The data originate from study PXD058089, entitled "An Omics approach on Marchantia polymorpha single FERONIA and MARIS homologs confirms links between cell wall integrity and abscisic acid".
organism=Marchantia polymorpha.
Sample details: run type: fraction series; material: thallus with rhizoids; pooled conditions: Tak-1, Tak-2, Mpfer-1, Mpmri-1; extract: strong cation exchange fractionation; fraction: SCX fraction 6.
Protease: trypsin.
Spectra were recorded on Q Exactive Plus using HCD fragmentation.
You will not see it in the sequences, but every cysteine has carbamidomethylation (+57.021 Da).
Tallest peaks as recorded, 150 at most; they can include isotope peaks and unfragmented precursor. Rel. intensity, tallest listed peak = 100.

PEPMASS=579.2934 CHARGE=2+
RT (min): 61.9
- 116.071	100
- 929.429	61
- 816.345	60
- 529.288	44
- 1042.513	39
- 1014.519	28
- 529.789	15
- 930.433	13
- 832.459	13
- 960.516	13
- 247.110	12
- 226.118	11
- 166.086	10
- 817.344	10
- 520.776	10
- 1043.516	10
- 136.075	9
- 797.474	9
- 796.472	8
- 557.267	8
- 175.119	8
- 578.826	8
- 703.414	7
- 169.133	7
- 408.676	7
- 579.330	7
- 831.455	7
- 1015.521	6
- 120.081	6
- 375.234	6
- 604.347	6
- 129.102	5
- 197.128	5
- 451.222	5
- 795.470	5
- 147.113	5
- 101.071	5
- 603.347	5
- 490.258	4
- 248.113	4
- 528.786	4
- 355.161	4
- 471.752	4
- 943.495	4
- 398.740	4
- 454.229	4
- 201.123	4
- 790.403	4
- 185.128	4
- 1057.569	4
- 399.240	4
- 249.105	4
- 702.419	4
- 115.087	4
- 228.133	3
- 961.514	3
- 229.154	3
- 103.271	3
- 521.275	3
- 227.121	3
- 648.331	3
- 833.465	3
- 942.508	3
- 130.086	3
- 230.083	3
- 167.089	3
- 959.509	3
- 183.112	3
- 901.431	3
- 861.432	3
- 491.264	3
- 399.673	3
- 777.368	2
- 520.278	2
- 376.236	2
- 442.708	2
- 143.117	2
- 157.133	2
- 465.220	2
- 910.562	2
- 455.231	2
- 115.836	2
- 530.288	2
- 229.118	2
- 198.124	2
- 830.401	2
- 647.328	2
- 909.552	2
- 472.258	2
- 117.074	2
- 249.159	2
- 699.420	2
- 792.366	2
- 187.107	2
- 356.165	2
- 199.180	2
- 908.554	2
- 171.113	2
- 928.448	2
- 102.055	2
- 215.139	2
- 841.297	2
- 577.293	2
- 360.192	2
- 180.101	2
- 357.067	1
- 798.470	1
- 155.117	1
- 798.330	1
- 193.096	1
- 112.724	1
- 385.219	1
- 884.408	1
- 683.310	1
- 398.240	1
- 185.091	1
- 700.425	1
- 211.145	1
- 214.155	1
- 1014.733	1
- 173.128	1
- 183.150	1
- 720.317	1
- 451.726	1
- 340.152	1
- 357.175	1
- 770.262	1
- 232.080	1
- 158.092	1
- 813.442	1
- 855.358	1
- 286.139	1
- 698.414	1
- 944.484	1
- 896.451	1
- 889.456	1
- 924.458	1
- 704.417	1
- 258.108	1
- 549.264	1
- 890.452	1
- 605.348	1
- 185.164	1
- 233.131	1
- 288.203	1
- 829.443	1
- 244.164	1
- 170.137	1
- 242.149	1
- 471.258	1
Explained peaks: 116.071 y1; 117.074 y1 iso1; 201.123 int DL-CO; 211.145 y2-H2O; 229.118 int DL; 229.154 y2; 385.219 b3; 399.673 b8-H2O++; 408.676 b8++; 465.220 b9++; 557.267 b5; 683.310 b7-H2O; 798.330 b8-H2O; 816.345 b8; 817.344 b8 iso1; 901.431 a9; 929.429 b9; 930.433 b9 iso1; 1014.519 a10; 1015.521 a10 iso1; 1042.513 b10; 1043.516 b10 iso1
Match: LRDGDGSDLIP
How sure: near certain, 98%
Close rivals: none
Modifications: none
Elemental formula: C48H80N14O19
Theoretical neutral mass: 1156.5724 Da
Precursor error: -0.1 ppm
Share of listed intensity explained: 44%
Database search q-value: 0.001
Protein: Uncharacterized protein (Mp_3g20730, A0AAF6B307)
Protein positions: 292-302
Species: Marchantia polymorpha
Neutral mass: 1156.572 Da
Stretches of unproven order: L1-D3, G4-D5, G6-D8
Probable second peptide in the scan: VPQEVIDSIR (2+, m/z 578.32): 175.119 y1; 197.128 b2; 288.203 y2; 375.234 y3; 454.229 b4; 490.258 y4; 603.347 y5; 831.455 y7; 959.509 y8